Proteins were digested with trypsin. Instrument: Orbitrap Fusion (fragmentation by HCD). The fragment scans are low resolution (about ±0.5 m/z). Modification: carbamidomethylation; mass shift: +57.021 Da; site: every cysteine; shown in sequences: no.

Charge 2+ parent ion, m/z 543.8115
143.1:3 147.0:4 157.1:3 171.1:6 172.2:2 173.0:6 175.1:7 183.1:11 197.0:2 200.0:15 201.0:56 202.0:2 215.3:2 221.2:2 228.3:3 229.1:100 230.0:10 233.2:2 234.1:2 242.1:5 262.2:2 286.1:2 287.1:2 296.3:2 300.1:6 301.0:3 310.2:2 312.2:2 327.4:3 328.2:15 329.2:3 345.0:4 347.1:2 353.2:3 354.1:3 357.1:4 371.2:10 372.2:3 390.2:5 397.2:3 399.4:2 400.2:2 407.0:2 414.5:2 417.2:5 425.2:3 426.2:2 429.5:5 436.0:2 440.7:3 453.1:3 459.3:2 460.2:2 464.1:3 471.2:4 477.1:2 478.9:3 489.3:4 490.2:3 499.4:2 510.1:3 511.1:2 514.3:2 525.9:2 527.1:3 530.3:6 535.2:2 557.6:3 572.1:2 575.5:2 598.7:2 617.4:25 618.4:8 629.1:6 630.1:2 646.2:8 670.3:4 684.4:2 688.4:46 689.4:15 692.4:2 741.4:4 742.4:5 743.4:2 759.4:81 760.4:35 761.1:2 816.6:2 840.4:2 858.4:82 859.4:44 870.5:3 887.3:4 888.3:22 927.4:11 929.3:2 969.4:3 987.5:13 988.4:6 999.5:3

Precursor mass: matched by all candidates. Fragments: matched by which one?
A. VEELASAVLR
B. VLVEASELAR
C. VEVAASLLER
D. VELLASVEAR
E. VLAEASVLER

The answer is C. Count of matched b and y ions: 7 for A, 5 for B, 15 for C, 6 for D and 4 for E.

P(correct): 0.99
Annotation: {"y1": 175.1, "y3": 417.2, "y4": 530.3, "y5": 617.4, "y6": 688.4, "y7": 759.4, "y8": 858.4, "y9": 987.5, "b2": 229.1, "b3": 328.2, "y2-H2O": 286.1, "y3-NH3": 400.2, "y7-H2O": 741.4, "y7-NH3": 742.4, "a2": 201.0, "a4": 371.2, "y5 iso1": 618.4, "y6 iso1": 689.4, "y7-NH3 iso1": 743.4, "y7 iso1": 760.4, "y8 iso1": 859.4, "y9 iso1": 988.4}